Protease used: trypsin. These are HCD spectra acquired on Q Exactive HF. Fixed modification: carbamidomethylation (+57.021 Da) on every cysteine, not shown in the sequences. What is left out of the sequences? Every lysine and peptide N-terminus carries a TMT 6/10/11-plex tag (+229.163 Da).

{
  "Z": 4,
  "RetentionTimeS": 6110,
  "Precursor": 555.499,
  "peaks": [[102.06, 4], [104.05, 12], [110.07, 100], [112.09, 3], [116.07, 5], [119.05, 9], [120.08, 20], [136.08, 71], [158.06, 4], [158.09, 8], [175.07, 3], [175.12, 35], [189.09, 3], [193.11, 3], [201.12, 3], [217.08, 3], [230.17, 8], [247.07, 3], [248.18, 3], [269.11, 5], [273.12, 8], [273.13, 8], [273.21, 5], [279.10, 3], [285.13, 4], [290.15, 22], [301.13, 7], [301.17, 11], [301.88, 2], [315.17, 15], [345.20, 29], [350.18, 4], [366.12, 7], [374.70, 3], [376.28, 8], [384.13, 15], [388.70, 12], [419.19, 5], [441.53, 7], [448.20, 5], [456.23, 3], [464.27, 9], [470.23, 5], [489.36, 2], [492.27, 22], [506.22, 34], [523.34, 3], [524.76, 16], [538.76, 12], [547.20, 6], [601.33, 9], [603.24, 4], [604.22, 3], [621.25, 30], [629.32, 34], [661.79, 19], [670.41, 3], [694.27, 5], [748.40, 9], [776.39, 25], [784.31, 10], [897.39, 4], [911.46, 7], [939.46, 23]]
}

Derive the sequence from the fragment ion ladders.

The precursor m/z of 555.499 at charge 4+ translates to a neutral mass of 2217.967 Da.

Starting from water plus a proton (19.018), the y series reads from the C-terminus:
y1 175.12: +156.10 = R
y2 290.15: +115.03 = D
y3 419.19: +129.04 = E
y4 506.22: +87.03 = S
y5 621.25: +115.03 = D
y6 784.31: +163.06 = Y
y7 897.39: +113.08 = L/I
Beyond the last y ion, up to the whole peptide (MH+): 1321.58 = residues not identified by this step

b-ion series, N-terminus onward, starting at 1.007 (a proton):
b1 345.20: +344.19 = D with the terminal +229.16
b2 492.27: +147.07 = F
b3 629.32: +137.05 = H
b4 776.39: +147.07 = F
b5 939.46: +163.07 = Y

Given the precursor mass, the b ion at 939.46 and the y ion at 897.39 break bonds that are 383.13 apart: residues not identified by this step

Sequence with mass gaps: DFHFY[383.13]LYDSEDR. L stands for leucine or isoleucine, which have the same mass.

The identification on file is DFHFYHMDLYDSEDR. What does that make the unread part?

The gap of 383.13 is HMD, calculated 383.126.
Whole peptide: calculated 2217.963 Da, measured 2217.967.

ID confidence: near certain, 99%
Fragment annotation:
y_1	175.12
y_2	290.15
y_3	419.19
y_4	506.22
y_5	621.25
y_6	784.31
y_7	897.39
b_1	345.20
b_2	492.27
b_3	629.32
b_3++	315.17
b_4	776.39
b_4++	388.70
b_5	939.46
b_5++	470.23
b_6++	538.76
b_8++	661.79
b_8+++	441.53
y_1-NH3	158.09
y_2-NH3	273.12
y_5-H2O	603.24
y_5-NH3	604.22
a_2	464.27
a_3	601.33
a_4	748.40
a_5	911.46
int(SE-CO)	189.09
int(SE)	217.08
int(MD)	247.07
int(HM)	269.11
int(YH-CO)	273.13
int(YD)	279.10
int(FH)	285.13
int(YH)	301.13
int(HMD)	384.13
int(HFY)	448.20
int(YHMD)	547.20
E immonium	102.06
M immonium	104.05
H immonium	110.07
R-NH3 immonium	112.09
F immonium	120.08
Y immonium	136.08
cleaved tag	230.17